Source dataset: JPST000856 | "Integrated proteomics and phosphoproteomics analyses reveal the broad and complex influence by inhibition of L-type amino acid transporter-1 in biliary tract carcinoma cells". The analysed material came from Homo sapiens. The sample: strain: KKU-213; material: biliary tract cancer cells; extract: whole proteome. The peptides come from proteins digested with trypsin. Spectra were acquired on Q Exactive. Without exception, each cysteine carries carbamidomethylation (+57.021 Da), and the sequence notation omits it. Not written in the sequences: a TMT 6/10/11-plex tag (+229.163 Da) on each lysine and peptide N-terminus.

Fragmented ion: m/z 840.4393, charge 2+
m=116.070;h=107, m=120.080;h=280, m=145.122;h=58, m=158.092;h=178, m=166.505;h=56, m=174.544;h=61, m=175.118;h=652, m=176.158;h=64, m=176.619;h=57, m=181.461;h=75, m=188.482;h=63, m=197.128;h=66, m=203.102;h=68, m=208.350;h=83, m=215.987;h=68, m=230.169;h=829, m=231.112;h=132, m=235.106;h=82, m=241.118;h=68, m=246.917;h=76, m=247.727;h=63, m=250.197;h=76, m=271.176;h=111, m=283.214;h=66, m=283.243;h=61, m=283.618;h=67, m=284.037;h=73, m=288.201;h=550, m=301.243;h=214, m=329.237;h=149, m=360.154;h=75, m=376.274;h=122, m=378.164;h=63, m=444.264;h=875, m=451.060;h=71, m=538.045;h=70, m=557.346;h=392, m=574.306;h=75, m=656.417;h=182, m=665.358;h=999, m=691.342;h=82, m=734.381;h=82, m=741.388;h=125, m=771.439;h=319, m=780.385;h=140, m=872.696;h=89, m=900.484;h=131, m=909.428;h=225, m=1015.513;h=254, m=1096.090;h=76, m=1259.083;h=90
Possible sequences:
* VDLVDEN(+0.98)FTELR (0.99)
Calculated monoisotopic mass: 1678.8617 Da | Intensity explained: 73% | Protein: Ubiquitin-conjugating enzyme E2 K (UBE2K, P61086) | Order taken from the database: F8-E10
Peak assignments:
175.12,y1
288.20,y2
665.36,y5
780.39,y6
909.43,y7
329.24,b1
444.26,b2
557.35,b3
656.42,b4
771.44,b5
900.48,b6
1015.51,b7
158.09,y1-17
271.18,y2-17
301.24,a1
360.15,int FTE-18
378.16,int FTE
120.08,imm F
230.17,tag ion